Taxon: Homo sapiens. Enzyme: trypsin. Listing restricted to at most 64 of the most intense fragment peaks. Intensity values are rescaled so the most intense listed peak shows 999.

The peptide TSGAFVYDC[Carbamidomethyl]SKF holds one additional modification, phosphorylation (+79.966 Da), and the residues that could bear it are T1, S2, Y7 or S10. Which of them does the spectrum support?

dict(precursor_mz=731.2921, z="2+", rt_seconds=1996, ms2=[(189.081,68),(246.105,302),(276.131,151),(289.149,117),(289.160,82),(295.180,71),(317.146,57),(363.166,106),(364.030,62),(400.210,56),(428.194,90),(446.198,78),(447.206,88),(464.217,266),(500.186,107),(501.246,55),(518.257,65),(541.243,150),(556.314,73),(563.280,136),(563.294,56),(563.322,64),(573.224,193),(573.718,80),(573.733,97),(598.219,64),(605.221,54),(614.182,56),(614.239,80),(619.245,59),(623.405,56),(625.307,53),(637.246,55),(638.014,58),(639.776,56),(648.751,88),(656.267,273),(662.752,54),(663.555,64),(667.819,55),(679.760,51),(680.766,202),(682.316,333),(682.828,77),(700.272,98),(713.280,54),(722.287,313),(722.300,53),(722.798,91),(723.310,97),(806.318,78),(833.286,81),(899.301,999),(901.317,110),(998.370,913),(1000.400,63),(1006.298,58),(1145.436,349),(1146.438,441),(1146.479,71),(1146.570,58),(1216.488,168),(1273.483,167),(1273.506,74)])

Checked against y4 at 541.243, y5 at 656.267 and b7 at 806.318: Y7 fits, no fit for S10. Agreement with y6 at 899.301, y7 at 998.370 and y8 at 1145.436 is found for Y7 but not for S2. The observation of y6 at 899.301, y7 at 998.370 and y8 at 1145.436 is consistent with Y7 and inconsistent with T1. Y7 is the modified position, so the peptide reads TSGAFVY[Phospho]DC[Carbamidomethyl]SKF.

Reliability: 0.99
Interpreted peaks: y4 = 541.243 | y5 = 656.267 | y6 = 899.301 | y7 = 998.370 | y8 = 1145.436 | y8++ = 573.224 | y9 = 1216.488 | y10 = 1273.506 | y10++ = 637.246 | y11++ = 680.766 | b3 = 246.105 | b4 = 317.146 | b5 = 464.217 | b6 = 563.280 | b7 = 806.318 | b11++ = 648.751 | b5-H2O = 446.198 | a4 = 289.149 | prec-H3PO4++ = 682.316 | prec-H2O++ = 722.287 | SGAF internal = 363.166 | y8 isotope = 1146.438